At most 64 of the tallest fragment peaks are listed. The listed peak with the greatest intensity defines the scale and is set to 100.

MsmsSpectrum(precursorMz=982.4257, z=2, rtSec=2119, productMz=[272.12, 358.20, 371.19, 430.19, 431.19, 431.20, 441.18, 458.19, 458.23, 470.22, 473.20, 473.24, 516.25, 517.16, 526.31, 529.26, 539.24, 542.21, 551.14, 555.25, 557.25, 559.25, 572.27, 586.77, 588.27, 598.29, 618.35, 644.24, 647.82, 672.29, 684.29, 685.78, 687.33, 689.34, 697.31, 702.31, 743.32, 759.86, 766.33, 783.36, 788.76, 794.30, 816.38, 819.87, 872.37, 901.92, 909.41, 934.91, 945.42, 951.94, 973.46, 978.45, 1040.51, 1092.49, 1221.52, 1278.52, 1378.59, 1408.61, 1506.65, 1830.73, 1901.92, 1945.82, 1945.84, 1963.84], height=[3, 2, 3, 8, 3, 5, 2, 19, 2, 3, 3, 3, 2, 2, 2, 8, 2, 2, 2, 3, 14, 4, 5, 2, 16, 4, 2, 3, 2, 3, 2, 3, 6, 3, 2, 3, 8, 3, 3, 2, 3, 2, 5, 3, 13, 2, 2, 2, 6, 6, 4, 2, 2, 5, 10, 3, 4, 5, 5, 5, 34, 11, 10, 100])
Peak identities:
272.12	internal DGV
371.19	internal DGVV
430.19	a5
458.19	b5
473.20	internal DDNK
473.24	y4
529.26	a6
539.24	b6-H2O
557.25	b6
588.27	y5
672.29	b7
687.33	y6
743.32	b8
816.38	y7
872.37	b9
945.42	y8
1092.49	y9
1221.52	y10
1506.65	y13
1963.84	prec
Possible peptides:
1) ADDGVVDAEFEEVDDNKP [99%]
Modified residues: none | Chemical formula: C82H122N20O36 | Mass error: +1.9 ppm | Matched intensity: 58% | Bonds covered: 10 of 17 | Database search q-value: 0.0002 | Protein match: Chaperone protein DnaK (dnaK, P20442) | Organism: Caulobacter vibrioides | Precursor neutral mass: 1962.837 Da

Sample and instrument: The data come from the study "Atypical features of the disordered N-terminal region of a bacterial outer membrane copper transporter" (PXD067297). Organism: Caulobacter vibrioides NA1000. Sample details: strain: NA1000; medium: PYE. The proteins were cleaved with trypsin. Mass spectrometer used: timsTOF Pro.